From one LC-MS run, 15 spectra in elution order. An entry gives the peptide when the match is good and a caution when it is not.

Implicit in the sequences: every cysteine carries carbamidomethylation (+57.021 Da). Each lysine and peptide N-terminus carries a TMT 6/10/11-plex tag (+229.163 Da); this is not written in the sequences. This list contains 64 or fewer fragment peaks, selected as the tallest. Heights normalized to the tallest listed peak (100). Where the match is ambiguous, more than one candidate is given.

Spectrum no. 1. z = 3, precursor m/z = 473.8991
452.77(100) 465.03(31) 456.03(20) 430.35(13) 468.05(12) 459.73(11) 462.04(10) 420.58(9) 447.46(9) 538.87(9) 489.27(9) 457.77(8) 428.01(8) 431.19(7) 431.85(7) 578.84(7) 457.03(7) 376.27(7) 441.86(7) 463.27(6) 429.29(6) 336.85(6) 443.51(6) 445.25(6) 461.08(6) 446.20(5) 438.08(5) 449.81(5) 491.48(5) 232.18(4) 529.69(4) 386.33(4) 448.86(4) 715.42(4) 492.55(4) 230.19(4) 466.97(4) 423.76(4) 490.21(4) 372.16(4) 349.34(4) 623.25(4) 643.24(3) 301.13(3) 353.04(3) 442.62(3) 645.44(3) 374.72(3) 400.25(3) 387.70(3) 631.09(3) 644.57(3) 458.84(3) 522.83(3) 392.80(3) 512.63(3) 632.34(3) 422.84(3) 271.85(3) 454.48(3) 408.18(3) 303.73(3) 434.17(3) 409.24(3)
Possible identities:
1. GWQAAAHM(+15.99)M(+15.99)R (prob. 90%)
Molecular formula: C57[13C]4H95N18[15N]O16S2
Calculated mass: 1418.6750 Da
Intensity explained: 0%
Cleavages seen: 0 of 9
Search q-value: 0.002
Stretches of unproven order: G1-R10
Explained peaks: nothing assigned

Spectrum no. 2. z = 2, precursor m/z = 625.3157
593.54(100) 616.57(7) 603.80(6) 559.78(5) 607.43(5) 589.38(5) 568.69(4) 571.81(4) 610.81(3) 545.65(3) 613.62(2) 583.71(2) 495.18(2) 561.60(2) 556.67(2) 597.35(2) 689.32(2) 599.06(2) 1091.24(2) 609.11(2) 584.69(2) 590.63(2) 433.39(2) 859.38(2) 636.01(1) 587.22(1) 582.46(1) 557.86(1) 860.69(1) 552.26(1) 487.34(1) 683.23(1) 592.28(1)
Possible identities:
1. QEM(+15.99)VNMPR (prob. 75%)
2. QEMVNM(+15.99)PR (prob. 15%)
Explained peaks for the leading candidate: nothing assigned

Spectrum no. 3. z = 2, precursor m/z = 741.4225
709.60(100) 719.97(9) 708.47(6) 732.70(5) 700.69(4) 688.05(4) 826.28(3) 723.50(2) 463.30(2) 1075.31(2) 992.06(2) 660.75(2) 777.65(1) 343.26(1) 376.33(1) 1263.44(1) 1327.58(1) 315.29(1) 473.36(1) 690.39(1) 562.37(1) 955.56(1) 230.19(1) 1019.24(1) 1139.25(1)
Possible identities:
1. IM(+15.99)SQSQVSK (prob. 90%)
Molecular formula: C57[13C]8H114N14[15N]2O20S
Calculated mass: 1480.8325 Da
Intensity explained: 5%
Cleavages seen: 4 of 8
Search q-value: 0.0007
Stretches of unproven order: M2-Q6
Explained peaks:
709.60(100) [n/a] 719.97(9) [n/a] 708.47(6) [n/a] 732.70(5) [n/a] 700.69(4) [n/a] 688.05(4) [n/a] 826.28(3) [n/a] 723.50(2) [n/a] 463.30(2) [y2] 1075.31(2) [n/a] 992.06(2) [n/a] 660.75(2) [n/a] 777.65(1) [n/a] 343.26(1) [b1] 376.33(1) [y1] 1263.44(1) [n/a] 1327.58(1) [n/a] 315.29(1) [a1] 473.36(1) [n/a] 690.39(1) [n/a] 562.37(1) [y3] 955.56(1) [n/a] 230.19(1) [n/a] 1019.24(1) [n/a] 1139.25(1) [n/a]

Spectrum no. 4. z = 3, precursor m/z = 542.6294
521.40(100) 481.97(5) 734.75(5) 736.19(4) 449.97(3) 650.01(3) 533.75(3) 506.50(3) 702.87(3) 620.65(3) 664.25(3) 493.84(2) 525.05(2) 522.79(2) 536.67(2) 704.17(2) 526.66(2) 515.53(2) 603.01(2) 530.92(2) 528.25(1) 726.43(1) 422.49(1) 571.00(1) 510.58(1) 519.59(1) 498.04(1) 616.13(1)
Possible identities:
1. KLM(+15.99)DLECSR (prob. 90%)
Molecular formula: C62[13C]8H122N16[15N]2O21S2
Calculated mass: 1624.8682 Da
Intensity explained: 4%
Cleavages seen: 1 of 8
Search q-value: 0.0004
Stretches of unproven order: K1-D4, L5-R9
Explained peaks:
521.40(100) [n/a] 481.97(5) [b4^2] 734.75(5) [n/a] 736.19(4) [n/a] 449.97(3) [n/a] 650.01(3) [n/a] 533.75(3) [n/a] 506.50(3) [n/a] 702.87(3) [n/a] 620.65(3) [n/a] 664.25(3) [y5] 493.84(2) [n/a] 525.05(2) [n/a] 522.79(2) [n/a] 536.67(2) [n/a] 704.17(2) [n/a] 526.66(2) [n/a] 515.53(2) [n/a] 603.01(2) [n/a] 530.92(2) [n/a] 528.25(1) [n/a] 726.43(1) [n/a] 422.49(1) [n/a] 571.00(1) [n/a] 510.58(1) [n/a] 519.59(1) [n/a] 498.04(1) [n/a] 616.13(1) [n/a]

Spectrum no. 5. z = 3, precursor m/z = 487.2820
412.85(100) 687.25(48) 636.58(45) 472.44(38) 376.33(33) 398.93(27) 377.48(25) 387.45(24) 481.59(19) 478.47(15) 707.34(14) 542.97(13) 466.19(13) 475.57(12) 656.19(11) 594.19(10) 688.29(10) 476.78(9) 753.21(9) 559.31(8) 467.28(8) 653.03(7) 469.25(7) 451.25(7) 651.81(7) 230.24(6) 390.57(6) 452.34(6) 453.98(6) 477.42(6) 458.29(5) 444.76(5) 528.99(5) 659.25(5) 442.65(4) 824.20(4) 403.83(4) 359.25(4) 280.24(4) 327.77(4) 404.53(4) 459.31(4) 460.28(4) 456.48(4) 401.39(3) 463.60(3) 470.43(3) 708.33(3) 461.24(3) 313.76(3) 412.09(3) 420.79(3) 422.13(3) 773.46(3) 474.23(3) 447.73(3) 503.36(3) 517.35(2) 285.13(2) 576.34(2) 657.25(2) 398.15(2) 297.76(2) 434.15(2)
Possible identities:
1. EEAQHFIK (prob. 90%)
Molecular formula: C61[13C]8H108N14[15N]2O18
Calculated mass: 1458.8237 Da
Intensity explained: 52%
Cleavages seen: 4 of 7
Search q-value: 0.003
Stretches of unproven order: E1-A3, F6-I7
Explained peaks:
412.85(100) [b5^2] 687.25(48) [b4] 636.58(45) [y3] 472.44(38) [y2-17] 376.33(33) [y1] 398.93(27) [n/a] 377.48(25) [n/a] 387.45(24) [y4^2] 481.59(19) [parent-18^3] 478.47(15) [n/a] 707.34(14) [n/a] 542.97(13) [b7^2] 466.19(13) [n/a] 475.57(12) [n/a] 656.19(11) [n/a] 594.19(10) [n/a] 688.29(10) [b4+i] 476.78(9) [n/a] 753.21(9) [n/a] 559.31(8) [b3] 467.28(8) [n/a] 653.03(7) [n/a] 469.25(7) [n/a] 451.25(7) [n/a] 651.81(7) [n/a] 230.24(6) [n/a] 390.57(6) [n/a] 452.34(6) [n/a] 453.98(6) [n/a] 477.42(6) [n/a] 458.29(5) [n/a] 444.76(5) [n/a] 528.99(5) [n/a] 659.25(5) [n/a] 442.65(4) [n/a] 824.20(4) [n/a] 403.83(4) [n/a] 359.25(4) [n/a] 280.24(4) [n/a] 327.77(4) [n/a] 404.53(4) [n/a] 459.31(4) [n/a] 460.28(4) [n/a] 456.48(4) [n/a] 401.39(3) [n/a] 463.60(3) [n/a] 470.43(3) [n/a] 708.33(3) [n/a] 461.24(3) [n/a] 313.76(3) [n/a] 412.09(3) [n/a] 420.79(3) [n/a] 422.13(3) [n/a] 773.46(3) [y4] 474.23(3) [n/a] 447.73(3) [n/a] 503.36(3) [n/a] 517.35(2) [n/a] 285.13(2) [n/a] 576.34(2) [n/a] 657.25(2) [n/a] 398.15(2) [n/a] 297.76(2) [n/a] 434.15(2) [n/a]

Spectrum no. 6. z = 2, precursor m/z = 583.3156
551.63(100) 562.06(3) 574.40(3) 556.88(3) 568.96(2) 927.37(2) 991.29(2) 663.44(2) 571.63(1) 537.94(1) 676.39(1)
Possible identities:
1. M(+15.99)SVIWER (prob. 90%)
Molecular formula: C49[13C]4H85N12[15N]O14S
Calculated mass: 1164.6164 Da
Intensity explained: 4%
Cleavages seen: 1 of 6
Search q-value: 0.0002
Stretches of unproven order: M1-I4, W5-R7
Explained peaks:
551.63(100) [n/a] 562.06(3) [n/a] 574.40(3) [parent-18^2] 556.88(3) [n/a] 568.96(2) [n/a] 927.37(2) [n/a] 991.29(2) [n/a] 663.44(2) [n/a] 571.63(1) [n/a] 537.94(1) [n/a] 676.39(1) [b4]

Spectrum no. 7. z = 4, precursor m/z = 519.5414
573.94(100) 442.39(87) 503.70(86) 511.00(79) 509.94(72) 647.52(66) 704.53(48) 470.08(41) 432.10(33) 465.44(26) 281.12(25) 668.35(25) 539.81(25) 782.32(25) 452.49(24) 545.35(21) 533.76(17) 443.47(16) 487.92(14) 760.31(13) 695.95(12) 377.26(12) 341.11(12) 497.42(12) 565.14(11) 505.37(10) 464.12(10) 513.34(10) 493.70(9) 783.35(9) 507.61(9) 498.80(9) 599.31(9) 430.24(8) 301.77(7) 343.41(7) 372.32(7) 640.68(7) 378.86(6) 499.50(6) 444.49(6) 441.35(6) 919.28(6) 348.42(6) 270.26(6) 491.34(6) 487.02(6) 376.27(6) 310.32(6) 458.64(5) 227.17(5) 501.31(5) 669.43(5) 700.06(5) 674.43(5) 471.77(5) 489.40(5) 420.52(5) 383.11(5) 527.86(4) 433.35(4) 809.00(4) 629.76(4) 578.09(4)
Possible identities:
1. LVPENFQDFHSKR (prob. 99%)
Molecular formula: C89[13C]8H149N23[15N]2O25
Calculated mass: 2074.1366 Da
Intensity explained: 53%
Cleavages seen: 7 of 12
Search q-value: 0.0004
Stretches of unproven order: P3-E4, F9-R13
Explained peaks:
573.94(100) [y7^2] 442.39(87) [b2] 503.70(86) [n/a] 511.00(79) [n/a] 509.94(72) [y6^2] 647.52(66) [y8^2] 704.53(48) [y9^2] 470.08(41) [y9^3] 432.10(33) [y8^3] 465.44(26) [b6^2] 281.12(25) [n/a] 668.35(25) [b4] 539.81(25) [n/a] 782.32(25) [b5] 452.49(24) [y5^2] 545.35(21) [y11^3] 533.76(17) [n/a] 443.47(16) [b2+i] 487.92(14) [n/a] 760.31(13) [n/a] 695.95(12) [n/a] 377.26(12) [n/a] 341.11(12) [n/a] 497.42(12) [n/a] 565.14(11) [n/a] 505.37(10) [n/a] 464.12(10) [n/a] 513.34(10) [n/a] 493.70(9) [n/a] 783.35(9) [b5+i] 507.61(9) [n/a] 498.80(9) [n/a] 599.31(9) [n/a] 430.24(8) [n/a] 301.77(7) [n/a] 343.41(7) [b1] 372.32(7) [n/a] 640.68(7) [n/a] 378.86(6) [n/a] 499.50(6) [n/a] 444.49(6) [n/a] 441.35(6) [n/a] 919.28(6) [n/a] 348.42(6) [n/a] 270.26(6) [n/a] 491.34(6) [n/a] 487.02(6) [n/a] 376.27(6) [n/a] 310.32(6) [n/a] 458.64(5) [n/a] 227.17(5) [n/a] 501.31(5) [n/a] 669.43(5) [b4+i] 700.06(5) [n/a] 674.43(5) [n/a] 471.77(5) [n/a] 489.40(5) [n/a] 420.52(5) [n/a] 383.11(5) [n/a] 527.86(4) [n/a] 433.35(4) [n/a] 809.00(4) [n/a] 629.76(4) [n/a] 578.09(4) [n/a]

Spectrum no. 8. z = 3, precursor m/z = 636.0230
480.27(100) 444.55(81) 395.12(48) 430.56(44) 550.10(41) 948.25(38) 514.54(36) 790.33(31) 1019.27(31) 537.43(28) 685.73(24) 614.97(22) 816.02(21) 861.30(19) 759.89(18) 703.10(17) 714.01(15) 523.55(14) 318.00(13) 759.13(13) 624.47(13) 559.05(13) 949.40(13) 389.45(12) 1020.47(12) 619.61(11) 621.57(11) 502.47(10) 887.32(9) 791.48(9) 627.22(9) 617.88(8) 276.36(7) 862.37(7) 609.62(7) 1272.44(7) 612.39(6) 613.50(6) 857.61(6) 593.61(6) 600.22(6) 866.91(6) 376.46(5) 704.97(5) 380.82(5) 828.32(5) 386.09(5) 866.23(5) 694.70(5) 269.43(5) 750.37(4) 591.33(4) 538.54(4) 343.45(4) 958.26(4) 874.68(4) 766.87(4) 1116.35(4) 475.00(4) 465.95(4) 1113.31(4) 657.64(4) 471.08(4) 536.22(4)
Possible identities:
1. LHGPPGVASACQLLTR (prob. 99%)
Molecular formula: C80[13C]4H141N24[15N]O23S
Calculated mass: 1905.0457 Da
Intensity explained: 67%
Cleavages seen: 11 of 15
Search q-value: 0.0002
Stretches of unproven order: L1-H2, P5-G6, C11-Q12, T15-R16
Explained peaks:
480.27(100) [b2] 444.55(81) [b7^2] 395.12(48) [b6^2] 430.56(44) [n/a] 550.10(41) [n/a] 948.25(38) [y8] 514.54(36) [b9-18^2] 790.33(31) [y6] 1019.27(31) [y9] 537.43(28) [b3] 685.73(24) [y13^2] 614.97(22) [n/a] 816.02(21) [b14^2] 861.30(19) [y7] 759.89(18) [b13^2] 703.10(17) [b12^2] 714.01(15) [y14^2] 523.55(14) [b9^2] 318.00(13) [b4^2] 759.13(13) [n/a] 624.47(13) [n/a] 559.05(13) [b10^2] 949.40(13) [y8+i] 389.45(12) [n/a] 1020.47(12) [y9+i] 619.61(11) [n/a] 621.57(11) [n/a] 502.47(10) [y4] 887.32(9) [b7] 791.48(9) [y6+i] 627.22(9) [n/a] 617.88(8) [n/a] 276.36(7) [n/a] 862.37(7) [y7+i] 609.62(7) [n/a] 1272.44(7) [y12] 612.39(6) [y5-18] 613.50(6) [n/a] 857.61(6) [n/a] 593.61(6) [n/a] 600.22(6) [n/a] 866.91(6) [n/a] 376.46(5) [n/a] 704.97(5) [n/a] 380.82(5) [n/a] 828.32(5) [n/a] 386.09(5) [n/a] 866.23(5) [n/a] 694.70(5) [n/a] 269.43(5) [n/a] 750.37(4) [b13-18^2] 591.33(4) [n/a] 538.54(4) [b3+i] 343.45(4) [n/a] 958.26(4) [n/a] 874.68(4) [n/a] 766.87(4) [n/a] 1116.35(4) [n/a] 475.00(4) [y8^2] 465.95(4) [n/a] 1113.31(4) [n/a] 657.64(4) [n/a] 471.08(4) [n/a] 536.22(4) [n/a]

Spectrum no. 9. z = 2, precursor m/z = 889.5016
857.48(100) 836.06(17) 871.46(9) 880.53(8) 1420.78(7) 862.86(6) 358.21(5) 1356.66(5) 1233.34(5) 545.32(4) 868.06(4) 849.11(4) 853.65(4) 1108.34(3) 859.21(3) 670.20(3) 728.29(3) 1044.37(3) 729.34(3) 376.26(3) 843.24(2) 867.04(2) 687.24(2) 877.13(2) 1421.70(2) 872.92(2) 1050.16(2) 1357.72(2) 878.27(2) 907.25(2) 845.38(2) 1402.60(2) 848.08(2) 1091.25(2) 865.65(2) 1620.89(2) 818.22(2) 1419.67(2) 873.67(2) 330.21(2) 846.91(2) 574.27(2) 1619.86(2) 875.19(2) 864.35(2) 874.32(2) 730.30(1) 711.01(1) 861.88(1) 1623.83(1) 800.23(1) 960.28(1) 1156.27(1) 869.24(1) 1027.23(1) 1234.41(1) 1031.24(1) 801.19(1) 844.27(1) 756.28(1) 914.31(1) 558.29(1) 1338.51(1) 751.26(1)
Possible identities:
1. QPTNPFLEM(+15.99)VK (prob. 90%)
Molecular formula: C75[13C]8H134N16[15N]2O22S
Calculated mass: 1776.9850 Da
Intensity explained: 7%
Cleavages seen: 2 of 10
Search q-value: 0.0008
Stretches of unproven order: P2-V10
Explained peaks:
857.48(100) [n/a] 836.06(17) [n/a] 871.46(9) [n/a] 880.53(8) [parent-18^2] 1420.78(7) [y10] 862.86(6) [n/a] 358.21(5) [n/a] 1356.66(5) [n/a] 1233.34(5) [n/a] 545.32(4) [n/a] 868.06(4) [n/a] 849.11(4) [n/a] 853.65(4) [n/a] 1108.34(3) [n/a] 859.21(3) [n/a] 670.20(3) [n/a] 728.29(3) [n/a] 1044.37(3) [n/a] 729.34(3) [n/a] 376.26(3) [y1] 843.24(2) [n/a] 867.04(2) [n/a] 687.24(2) [n/a] 877.13(2) [n/a] 1421.70(2) [y10+i] 872.92(2) [n/a] 1050.16(2) [n/a] 1357.72(2) [n/a] 878.27(2) [n/a] 907.25(2) [n/a] 845.38(2) [n/a] 1402.60(2) [n/a] 848.08(2) [n/a] 1091.25(2) [n/a] 865.65(2) [n/a] 1620.89(2) [n/a] 818.22(2) [n/a] 1419.67(2) [n/a] 873.67(2) [n/a] 330.21(2) [n/a] 846.91(2) [n/a] 574.27(2) [n/a] 1619.86(2) [n/a] 875.19(2) [n/a] 864.35(2) [n/a] 874.32(2) [n/a] 730.30(1) [n/a] 711.01(1) [n/a] 861.88(1) [n/a] 1623.83(1) [n/a] 800.23(1) [n/a] 960.28(1) [n/a] 1156.27(1) [n/a] 869.24(1) [n/a] 1027.23(1) [n/a] 1234.41(1) [n/a] 1031.24(1) [n/a] 801.19(1) [n/a] 844.27(1) [n/a] 756.28(1) [n/a] 914.31(1) [n/a] 558.29(1) [n/a] 1338.51(1) [n/a] 751.26(1) [n/a]

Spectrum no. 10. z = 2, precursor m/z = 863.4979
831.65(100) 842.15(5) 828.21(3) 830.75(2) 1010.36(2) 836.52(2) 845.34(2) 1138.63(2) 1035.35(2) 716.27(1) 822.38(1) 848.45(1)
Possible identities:
1. GPGM(+15.99)GAPLVSVAVVAR (prob. 60%)
Explained peaks:
831.65(100) [n/a] 842.15(5) [n/a] 828.21(3) [n/a] 830.75(2) [n/a] 1010.36(2) [y10] 836.52(2) [n/a] 845.34(2) [n/a] 1138.63(2) [n/a] 1035.35(2) [n/a] 716.27(1) [b6] 822.38(1) [n/a] 848.45(1) [n/a]

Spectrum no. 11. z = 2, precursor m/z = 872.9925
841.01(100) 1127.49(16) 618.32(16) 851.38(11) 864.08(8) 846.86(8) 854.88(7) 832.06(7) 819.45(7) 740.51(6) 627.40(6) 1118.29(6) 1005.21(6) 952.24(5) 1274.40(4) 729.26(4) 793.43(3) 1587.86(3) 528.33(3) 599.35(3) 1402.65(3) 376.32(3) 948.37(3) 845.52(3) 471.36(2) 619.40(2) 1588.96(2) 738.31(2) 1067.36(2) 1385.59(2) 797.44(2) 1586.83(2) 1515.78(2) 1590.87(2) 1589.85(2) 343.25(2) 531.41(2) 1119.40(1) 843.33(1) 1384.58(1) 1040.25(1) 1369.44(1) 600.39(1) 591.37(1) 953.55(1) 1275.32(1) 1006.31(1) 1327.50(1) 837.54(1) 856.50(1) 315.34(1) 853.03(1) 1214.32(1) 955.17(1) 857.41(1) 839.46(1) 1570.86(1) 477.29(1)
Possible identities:
1. LQGVLGGTGDSLGVSR (prob. 99%)
Molecular formula: C71[13C]4H130N21[15N]O25
Calculated mass: 1743.9682 Da
Intensity explained: 23%
Cleavages seen: 7 of 15
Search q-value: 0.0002
Stretches of unproven order: G7-D10, S11-R16
Explained peaks:
841.01(100) [n/a] 1127.49(16) [b10] 618.32(16) [y6] 851.38(11) [n/a] 864.08(8) [parent-18^2] 846.86(8) [n/a] 854.88(7) [n/a] 832.06(7) [n/a] 819.45(7) [n/a] 740.51(6) [b5] 627.40(6) [b4] 1118.29(6) [n/a] 1005.21(6) [n/a] 952.24(5) [n/a] 1274.40(4) [n/a] 729.26(4) [n/a] 793.43(3) [n/a] 1587.86(3) [n/a] 528.33(3) [b3] 599.35(3) [a4] 1402.65(3) [y15] 376.32(3) [n/a] 948.37(3) [y10] 845.52(3) [n/a] 471.36(2) [b2] 619.40(2) [y6+i] 1588.96(2) [n/a] 738.31(2) [n/a] 1067.36(2) [n/a] 1385.59(2) [n/a] 797.44(2) [n/a] 1586.83(2) [n/a] 1515.78(2) [n/a] 1590.87(2) [n/a] 1589.85(2) [n/a] 343.25(2) [n/a] 531.41(2) [n/a] 1119.40(1) [n/a] 843.33(1) [n/a] 1384.58(1) [n/a] 1040.25(1) [n/a] 1369.44(1) [n/a] 600.39(1) [n/a] 591.37(1) [n/a] 953.55(1) [n/a] 1275.32(1) [n/a] 1006.31(1) [n/a] 1327.50(1) [n/a] 837.54(1) [n/a] 856.50(1) [n/a] 315.34(1) [n/a] 853.03(1) [n/a] 1214.32(1) [n/a] 955.17(1) [n/a] 857.41(1) [n/a] 839.46(1) [n/a] 1570.86(1) [n/a] 477.29(1) [n/a]

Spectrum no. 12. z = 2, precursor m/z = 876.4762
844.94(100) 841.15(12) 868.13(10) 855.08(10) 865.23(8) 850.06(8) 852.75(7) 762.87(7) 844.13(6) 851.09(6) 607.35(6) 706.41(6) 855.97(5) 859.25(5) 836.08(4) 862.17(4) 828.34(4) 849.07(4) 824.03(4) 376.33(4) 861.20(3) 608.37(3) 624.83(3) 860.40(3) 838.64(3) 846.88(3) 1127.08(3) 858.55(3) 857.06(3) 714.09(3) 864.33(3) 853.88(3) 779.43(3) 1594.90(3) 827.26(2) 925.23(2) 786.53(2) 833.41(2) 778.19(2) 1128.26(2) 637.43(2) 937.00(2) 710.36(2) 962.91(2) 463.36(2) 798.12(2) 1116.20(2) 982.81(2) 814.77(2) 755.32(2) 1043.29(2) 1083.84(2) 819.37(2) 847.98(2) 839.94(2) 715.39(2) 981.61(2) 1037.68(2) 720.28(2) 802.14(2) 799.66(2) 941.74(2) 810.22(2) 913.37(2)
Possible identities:
1. DGLAQLM(+15.99)CELK (prob. 90%)
Molecular formula: C69[13C]8H132N16[15N]2O23S2
Calculated mass: 1750.9363 Da
Intensity explained: 2%
Cleavages seen: 2 of 10
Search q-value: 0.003
Stretches of unproven order: D1-L6, M7-L10
Explained peaks:
844.94(100) [n/a] 841.15(12) [n/a] 868.13(10) [n/a] 855.08(10) [n/a] 865.23(8) [n/a] 850.06(8) [n/a] 852.75(7) [n/a] 762.87(7) [n/a] 844.13(6) [n/a] 851.09(6) [n/a] 607.35(6) [n/a] 706.41(6) [n/a] 855.97(5) [n/a] 859.25(5) [n/a] 836.08(4) [n/a] 862.17(4) [n/a] 828.34(4) [n/a] 849.07(4) [n/a] 824.03(4) [n/a] 376.33(4) [y1] 861.20(3) [n/a] 608.37(3) [n/a] 624.83(3) [n/a] 860.40(3) [n/a] 838.64(3) [n/a] 846.88(3) [n/a] 1127.08(3) [n/a] 858.55(3) [n/a] 857.06(3) [n/a] 714.09(3) [n/a] 864.33(3) [n/a] 853.88(3) [n/a] 779.43(3) [n/a] 1594.90(3) [n/a] 827.26(2) [n/a] 925.23(2) [n/a] 786.53(2) [n/a] 833.41(2) [n/a] 778.19(2) [n/a] 1128.26(2) [n/a] 637.43(2) [n/a] 937.00(2) [n/a] 710.36(2) [n/a] 962.91(2) [n/a] 463.36(2) [y5^2] 798.12(2) [n/a] 1116.20(2) [n/a] 982.81(2) [n/a] 814.77(2) [n/a] 755.32(2) [n/a] 1043.29(2) [n/a] 1083.84(2) [n/a] 819.37(2) [n/a] 847.98(2) [n/a] 839.94(2) [n/a] 715.39(2) [n/a] 981.61(2) [n/a] 1037.68(2) [n/a] 720.28(2) [n/a] 802.14(2) [n/a] 799.66(2) [n/a] 941.74(2) [n/a] 810.22(2) [n/a] 913.37(2) [n/a]

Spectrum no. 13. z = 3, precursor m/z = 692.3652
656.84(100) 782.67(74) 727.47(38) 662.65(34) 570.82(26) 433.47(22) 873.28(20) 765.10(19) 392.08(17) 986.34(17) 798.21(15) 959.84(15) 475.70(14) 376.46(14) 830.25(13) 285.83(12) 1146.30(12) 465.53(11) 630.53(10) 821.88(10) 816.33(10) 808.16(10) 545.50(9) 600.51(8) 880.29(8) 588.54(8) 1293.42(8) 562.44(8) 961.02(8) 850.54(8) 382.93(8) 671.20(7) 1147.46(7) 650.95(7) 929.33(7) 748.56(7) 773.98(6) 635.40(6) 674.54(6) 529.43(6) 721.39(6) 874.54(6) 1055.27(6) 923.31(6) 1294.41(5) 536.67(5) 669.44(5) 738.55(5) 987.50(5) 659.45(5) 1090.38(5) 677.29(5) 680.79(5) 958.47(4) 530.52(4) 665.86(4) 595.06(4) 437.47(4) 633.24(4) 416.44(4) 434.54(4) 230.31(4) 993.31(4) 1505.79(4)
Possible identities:
1. WLASEGICFPDHGK (prob. 99%)
Molecular formula: C89[13C]8H145N21[15N]2O25S
Calculated mass: 2074.0712 Da
Intensity explained: 34%
Cleavages seen: 9 of 13
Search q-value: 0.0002
Stretches of unproven order: W1-L2, S4-E5, G6-I7, P10-D11
Explained peaks:
656.84(100) [n/a] 782.67(74) [y5] 727.47(38) [n/a] 662.65(34) [n/a] 570.82(26) [n/a] 433.47(22) [y2] 873.28(20) [n/a] 765.10(19) [y12-18^2] 392.08(17) [y5^2] 986.34(17) [n/a] 798.21(15) [n/a] 959.84(15) [n/a] 475.70(14) [n/a] 376.46(14) [y1] 830.25(13) [n/a] 285.83(12) [y3^2] 1146.30(12) [n/a] 465.53(11) [y6^2] 630.53(10) [y9^2] 821.88(10) [b12^2 or y13-18^2] 816.33(10) [b5] 808.16(10) [n/a] 545.50(9) [y7^2] 600.51(8) [b3] 880.29(8) [n/a] 588.54(8) [n/a] 1293.42(8) [n/a] 562.44(8) [n/a] 961.02(8) [n/a] 850.54(8) [b13^2] 382.93(8) [n/a] 671.20(7) [n/a] 1147.46(7) [n/a] 650.95(7) [n/a] 929.33(7) [n/a] 748.56(7) [n/a] 773.98(6) [y12^2] 635.40(6) [n/a] 674.54(6) [n/a] 529.43(6) [b2] 721.39(6) [n/a] 874.54(6) [n/a] 1055.27(6) [n/a] 923.31(6) [n/a] 1294.41(5) [n/a] 536.67(5) [n/a] 669.44(5) [b4-18] 738.55(5) [y11^2] 987.50(5) [n/a] 659.45(5) [n/a] 1090.38(5) [n/a] 677.29(5) [n/a] 680.79(5) [n/a] 958.47(4) [n/a] 530.52(4) [n/a] 665.86(4) [n/a] 595.06(4) [n/a] 437.47(4) [n/a] 633.24(4) [n/a] 416.44(4) [n/a] 434.54(4) [y2+i] 230.31(4) [n/a] 993.31(4) [n/a] 1505.79(4) [b11]

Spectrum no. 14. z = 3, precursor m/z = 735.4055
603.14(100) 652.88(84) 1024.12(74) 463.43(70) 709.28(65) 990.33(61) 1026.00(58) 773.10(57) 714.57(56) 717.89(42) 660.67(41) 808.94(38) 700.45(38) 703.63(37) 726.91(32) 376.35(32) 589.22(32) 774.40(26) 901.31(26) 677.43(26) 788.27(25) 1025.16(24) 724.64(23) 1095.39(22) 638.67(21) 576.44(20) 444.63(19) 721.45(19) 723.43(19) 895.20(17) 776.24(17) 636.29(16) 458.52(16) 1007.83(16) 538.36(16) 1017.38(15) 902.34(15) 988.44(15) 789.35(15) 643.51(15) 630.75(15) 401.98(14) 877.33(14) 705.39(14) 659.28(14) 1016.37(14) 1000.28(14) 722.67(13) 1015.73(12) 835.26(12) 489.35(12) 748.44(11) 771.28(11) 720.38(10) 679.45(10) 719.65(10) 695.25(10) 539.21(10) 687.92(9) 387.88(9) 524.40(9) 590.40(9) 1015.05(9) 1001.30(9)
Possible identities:
1. KQSLCEVLQAWNNR (prob. 99%)
Molecular formula: C90[13C]8H160N26[15N]2O27S
Calculated mass: 2203.1938 Da
Intensity explained: 31%
Cleavages seen: 9 of 13
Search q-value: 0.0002
Stretches of unproven order: K1-S3, W11-N13
Explained peaks:
603.14(100) [b6^2] 652.88(84) [n/a] 1024.12(74) [n/a] 463.43(70) [n/a] 709.28(65) [b8^2] 990.33(61) [n/a] 1026.00(58) [n/a] 773.10(57) [b9^2] 714.57(56) [n/a] 717.89(42) [n/a] 660.67(41) [n/a] 808.94(38) [b10^2] 700.45(38) [n/a] 703.63(37) [n/a] 726.91(32) [n/a] 376.35(32) [n/a] 589.22(32) [y4] 774.40(26) [a3] 901.31(26) [y7] 677.43(26) [n/a] 788.27(25) [y6] 1025.16(24) [n/a] 724.64(23) [n/a] 1095.39(22) [n/a] 638.67(21) [n/a] 576.44(20) [n/a] 444.63(19) [n/a] 721.45(19) [n/a] 723.43(19) [n/a] 895.20(17) [n/a] 776.24(17) [n/a] 636.29(16) [n/a] 458.52(16) [b4^2] 1007.83(16) [n/a] 538.36(16) [b5^2] 1017.38(15) [n/a] 902.34(15) [y7+i] 988.44(15) [n/a] 789.35(15) [y6+i] 643.51(15) [n/a] 630.75(15) [n/a] 401.98(14) [b3^2] 877.33(14) [n/a] 705.39(14) [n/a] 659.28(14) [n/a] 1016.37(14) [n/a] 1000.28(14) [y8] 722.67(13) [n/a] 1015.73(12) [b13^2] 835.26(12) [n/a] 489.35(12) [n/a] 748.44(11) [n/a] 771.28(11) [y6-17] 720.38(10) [n/a] 679.45(10) [n/a] 719.65(10) [n/a] 695.25(10) [n/a] 539.21(10) [n/a] 687.92(9) [n/a] 387.88(9) [n/a] 524.40(9) [n/a] 590.40(9) [y4+i] 1015.05(9) [n/a] 1001.30(9) [y8+i]

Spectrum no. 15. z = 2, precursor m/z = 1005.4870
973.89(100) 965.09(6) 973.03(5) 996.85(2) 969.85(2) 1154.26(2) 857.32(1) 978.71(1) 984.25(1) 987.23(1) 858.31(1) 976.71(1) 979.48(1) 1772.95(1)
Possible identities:
1. YANM(+15.99)WLEYYNLER (prob. 60%)
Explained peaks: nothing assigned

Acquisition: This one is from Homo sapiens. Cells and islets lysed, FASP digestion, TMT 11-plex labelling, offline basic pH reversed-phase fractionation into 12 fractions; nanoLC (Accucore C18, 2.5 h gradient) on Orbitrap Fusion with multi-notch SPS-MS3 quantification. The sample: run type: fraction series; material: hiPSC-derived pancreatic endocrine cells and adult pancreatic islets (mixed in TMT pool); extract: basic pH reversed-phase peptide fraction. Protease: trypsin. Run on Orbitrap Fusion, fragmented with CID. Fragment m/z values are accurate only to about 0.5.